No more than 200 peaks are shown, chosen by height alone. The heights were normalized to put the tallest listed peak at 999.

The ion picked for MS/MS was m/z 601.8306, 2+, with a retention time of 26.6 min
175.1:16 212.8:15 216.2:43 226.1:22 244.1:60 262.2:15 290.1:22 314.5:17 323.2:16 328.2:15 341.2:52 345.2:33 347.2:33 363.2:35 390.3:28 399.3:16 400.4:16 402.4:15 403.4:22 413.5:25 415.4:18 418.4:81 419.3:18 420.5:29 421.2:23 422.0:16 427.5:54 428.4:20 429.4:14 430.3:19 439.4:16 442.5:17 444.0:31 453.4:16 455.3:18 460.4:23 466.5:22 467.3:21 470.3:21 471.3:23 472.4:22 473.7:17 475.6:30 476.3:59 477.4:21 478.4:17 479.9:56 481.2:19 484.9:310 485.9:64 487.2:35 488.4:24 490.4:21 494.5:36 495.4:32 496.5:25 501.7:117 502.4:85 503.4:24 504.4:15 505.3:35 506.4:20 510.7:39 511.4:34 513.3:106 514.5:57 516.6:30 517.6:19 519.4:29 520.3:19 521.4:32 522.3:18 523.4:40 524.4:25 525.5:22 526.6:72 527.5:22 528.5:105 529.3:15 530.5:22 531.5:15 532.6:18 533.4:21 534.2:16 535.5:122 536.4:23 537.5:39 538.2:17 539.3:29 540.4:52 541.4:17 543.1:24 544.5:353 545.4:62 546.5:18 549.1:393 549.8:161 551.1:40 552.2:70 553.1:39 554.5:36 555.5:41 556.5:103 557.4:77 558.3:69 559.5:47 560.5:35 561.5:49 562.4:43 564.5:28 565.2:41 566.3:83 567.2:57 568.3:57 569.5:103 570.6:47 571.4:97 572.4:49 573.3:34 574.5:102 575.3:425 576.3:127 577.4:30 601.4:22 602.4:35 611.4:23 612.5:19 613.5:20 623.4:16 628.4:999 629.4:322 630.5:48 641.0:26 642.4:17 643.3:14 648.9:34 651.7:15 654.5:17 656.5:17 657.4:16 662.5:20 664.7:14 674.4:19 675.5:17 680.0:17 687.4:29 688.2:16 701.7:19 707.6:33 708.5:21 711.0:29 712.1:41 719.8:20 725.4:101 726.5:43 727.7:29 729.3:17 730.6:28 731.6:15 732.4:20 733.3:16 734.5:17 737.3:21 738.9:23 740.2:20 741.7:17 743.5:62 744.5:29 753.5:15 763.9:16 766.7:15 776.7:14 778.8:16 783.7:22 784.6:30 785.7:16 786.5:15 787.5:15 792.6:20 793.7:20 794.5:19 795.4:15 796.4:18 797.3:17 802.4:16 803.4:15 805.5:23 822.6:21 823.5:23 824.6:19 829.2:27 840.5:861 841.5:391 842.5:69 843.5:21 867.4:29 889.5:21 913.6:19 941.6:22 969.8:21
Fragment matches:
- 290.1: y2
- 418.4: y3
- 628.4: y5
- 743.5: y6
- 840.5: y7
- 484.9: y8^2
- 528.5: y9^2
- 363.2: b3
- 460.4: b4
- 575.3: b5
- 535.5: b9^2
- 513.3: y4-18
- 725.4: y6-18
- 345.2: b3-18
- 419.3: y3 M+1
- 576.3: b5 M+1
- 629.4: y5 M+1
- 744.5: y6 M+1
- 841.5: y7 M+1
Proposed peptides:
1) FSKPDPLKRD (confidence 0.99)
Modifications: none
Elemental formula: C54H87N15O16
Calculated monoisotopic mass: 1201.6455 Da
Precursor mass error: +0.9 ppm
Explained intensity: 40%
Cleavages seen: 8 of 9
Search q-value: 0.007
Measured neutral mass: 1201.647 Da

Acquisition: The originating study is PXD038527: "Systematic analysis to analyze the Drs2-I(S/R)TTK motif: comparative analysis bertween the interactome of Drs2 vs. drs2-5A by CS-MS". Source organism: Saccharomyces cerevisiae. Experimental condition: material: cells; treatment: DSSO crosslinking 2.5 mM; extract: GFP-Trap pull-down. Peptides were generated by digestion with trypsin. Precursors were fragmented using CID; instrument: LTQ Orbitrap Velos. MS2 resolution: low (0.5 m/z tolerance).